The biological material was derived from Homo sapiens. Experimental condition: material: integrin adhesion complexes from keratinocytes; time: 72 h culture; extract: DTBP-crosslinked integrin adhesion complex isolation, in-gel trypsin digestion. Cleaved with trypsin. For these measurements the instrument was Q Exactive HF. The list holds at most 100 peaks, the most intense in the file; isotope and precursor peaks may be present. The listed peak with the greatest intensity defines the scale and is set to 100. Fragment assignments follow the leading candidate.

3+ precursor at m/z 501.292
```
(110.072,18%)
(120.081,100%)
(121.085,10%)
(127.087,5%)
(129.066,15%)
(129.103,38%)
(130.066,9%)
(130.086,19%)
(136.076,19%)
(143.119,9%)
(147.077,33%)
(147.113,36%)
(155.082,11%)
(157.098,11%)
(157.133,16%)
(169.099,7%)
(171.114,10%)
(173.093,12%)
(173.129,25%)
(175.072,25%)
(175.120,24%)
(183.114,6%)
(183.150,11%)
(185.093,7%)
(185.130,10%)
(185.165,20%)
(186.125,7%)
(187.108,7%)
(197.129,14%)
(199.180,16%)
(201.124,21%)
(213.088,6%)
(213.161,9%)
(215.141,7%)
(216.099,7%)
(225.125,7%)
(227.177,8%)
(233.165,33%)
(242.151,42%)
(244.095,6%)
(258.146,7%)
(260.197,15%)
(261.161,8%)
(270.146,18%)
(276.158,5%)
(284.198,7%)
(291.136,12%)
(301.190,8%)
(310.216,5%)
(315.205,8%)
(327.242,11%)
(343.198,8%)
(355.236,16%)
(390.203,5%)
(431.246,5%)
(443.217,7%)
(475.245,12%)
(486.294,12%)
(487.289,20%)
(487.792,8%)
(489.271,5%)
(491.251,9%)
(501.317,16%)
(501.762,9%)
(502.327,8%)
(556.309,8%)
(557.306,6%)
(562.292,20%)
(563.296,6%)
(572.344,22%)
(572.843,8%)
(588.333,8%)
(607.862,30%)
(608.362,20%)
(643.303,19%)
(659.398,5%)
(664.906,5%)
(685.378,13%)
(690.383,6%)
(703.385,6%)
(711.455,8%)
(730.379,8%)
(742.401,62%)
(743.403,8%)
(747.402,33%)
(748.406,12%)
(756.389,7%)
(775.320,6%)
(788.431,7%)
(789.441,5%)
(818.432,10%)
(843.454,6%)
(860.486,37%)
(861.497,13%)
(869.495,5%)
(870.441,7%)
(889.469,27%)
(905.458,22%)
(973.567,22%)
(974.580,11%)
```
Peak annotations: y1 147.113 | y2 276.158 | y3 390.203 | y4 491.251 | y5 562.292 | y6 747.402 | y7 860.486 | y8 973.567 | y8(2+) 487.289 | y10(2+) 572.344 | y11(2+) 607.862 | b2 175.072 | y1-18 129.103 | y1-17 130.086 | y2-18 258.146 | y2-17(2+) 130.066 | y6-17 730.379 | y7-17 843.454 | b3-18 270.146 | a2 147.077 | internal IAG 242.151 | internal GLL 284.198 | internal IAGL 355.236 | y8(2+) isotope 487.792 | y5 isotope 563.296 | y10(2+) isotope 572.843 | y11(2+) isotope 608.362 | y6 isotope 748.406 | y7 isotope 861.497
First choice: SSIAGLLLK(+57.02)ATNEK [75%]